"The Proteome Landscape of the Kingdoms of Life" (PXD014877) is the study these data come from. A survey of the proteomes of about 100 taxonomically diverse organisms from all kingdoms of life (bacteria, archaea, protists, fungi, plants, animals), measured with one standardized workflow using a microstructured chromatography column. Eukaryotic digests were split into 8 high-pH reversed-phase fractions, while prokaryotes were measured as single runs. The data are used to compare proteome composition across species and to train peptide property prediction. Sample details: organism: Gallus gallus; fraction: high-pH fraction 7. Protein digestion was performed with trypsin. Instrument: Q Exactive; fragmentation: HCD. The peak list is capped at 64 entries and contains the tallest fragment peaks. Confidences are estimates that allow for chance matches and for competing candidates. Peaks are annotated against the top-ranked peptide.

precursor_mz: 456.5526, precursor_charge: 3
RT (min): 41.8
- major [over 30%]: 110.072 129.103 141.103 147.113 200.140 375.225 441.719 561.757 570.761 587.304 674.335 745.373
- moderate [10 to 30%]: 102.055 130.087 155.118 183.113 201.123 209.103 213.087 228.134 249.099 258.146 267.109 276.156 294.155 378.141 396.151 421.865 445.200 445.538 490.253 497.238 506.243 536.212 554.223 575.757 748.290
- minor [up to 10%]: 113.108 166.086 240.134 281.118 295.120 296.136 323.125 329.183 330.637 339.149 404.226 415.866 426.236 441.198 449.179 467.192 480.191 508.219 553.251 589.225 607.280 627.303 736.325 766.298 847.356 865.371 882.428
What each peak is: y1 +K (147.113), y2 +E (276.156), y3 +V (375.225), y4 +D (490.253), y5 +P (587.304), y5++ (294.155), y6 +S (674.335), y7 +A (745.373), y8 +H (882.428), y8++ (441.719), y9++ +E (506.243), y10++ +E (570.761), y11++ +I (627.303), b2 +NI (228.134), y1-H2O (129.103), y1-NH3 (130.087), y2-H2O (258.146), y9-H2O++ (497.238), y10-H2O++ (561.757), b6-NH3++ (339.149), a2 (200.140), a3 (329.183), internal-HA (209.103), internal-PD (213.087), internal-EH-H2O (249.099), internal-EH (267.109), internal-HAS (296.136), internal-EEH-H2O (378.141), internal-EEH (396.151), internal-PDVE (441.198), internal-EEHA (467.192), immonium E (102.055), immonium H (110.072)
Interpretation: NIEEHASPDVEK
Confidence: 0.99
PTMs: none; Elemental formula: C57H90N16O23; Mass error: -0.4 ppm; Explained intensity: 73%; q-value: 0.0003